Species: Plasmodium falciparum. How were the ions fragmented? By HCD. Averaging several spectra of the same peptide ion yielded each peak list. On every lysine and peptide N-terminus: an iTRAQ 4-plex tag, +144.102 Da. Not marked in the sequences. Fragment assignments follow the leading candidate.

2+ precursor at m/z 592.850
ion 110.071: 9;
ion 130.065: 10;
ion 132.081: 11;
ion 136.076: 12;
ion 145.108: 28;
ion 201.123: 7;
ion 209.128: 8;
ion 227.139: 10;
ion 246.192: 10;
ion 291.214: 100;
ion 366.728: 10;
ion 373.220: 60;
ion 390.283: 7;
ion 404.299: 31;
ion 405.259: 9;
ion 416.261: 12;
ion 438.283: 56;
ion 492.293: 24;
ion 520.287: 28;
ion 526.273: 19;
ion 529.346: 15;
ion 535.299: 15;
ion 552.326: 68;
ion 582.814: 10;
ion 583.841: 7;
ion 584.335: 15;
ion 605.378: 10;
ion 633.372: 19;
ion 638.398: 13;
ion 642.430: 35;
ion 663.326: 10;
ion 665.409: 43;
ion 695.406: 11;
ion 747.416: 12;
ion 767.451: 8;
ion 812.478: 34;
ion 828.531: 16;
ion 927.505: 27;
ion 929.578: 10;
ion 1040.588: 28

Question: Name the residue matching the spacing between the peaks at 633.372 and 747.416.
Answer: The residue mass of asparagine (N) is 114.043, which matches the gap of 114.044.

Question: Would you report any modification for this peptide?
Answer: No, none to report.

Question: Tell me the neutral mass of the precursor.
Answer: The neutral mass is 1183.685 Da, from (m/z − 1.00728) × 2.

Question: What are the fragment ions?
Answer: 291.214 (y1), 552.326 (y3), 373.220 (b2), 438.283 (y2), 665.409 (y4), 812.478 (y5), 520.287 (b3), 145.108 (tag ion), 927.505 (y6), 492.293 (a3), 633.372 (b4), 584.335 (precursor-NH3++), 535.299 (y3-NH3), 747.416 (b5), 605.378 (a4), 583.841 (precursor-H2O++)

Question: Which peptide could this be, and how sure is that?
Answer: LDFLNFK
Certainty: 99%

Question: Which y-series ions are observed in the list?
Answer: y1, y2, y3, y4, y5 and y6.

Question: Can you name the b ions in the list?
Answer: b2, b3, b4 and b5.

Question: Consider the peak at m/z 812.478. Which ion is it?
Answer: m/z 812.478 is due to y5, that is, the last 5 residues (FLNFK), charge 1+.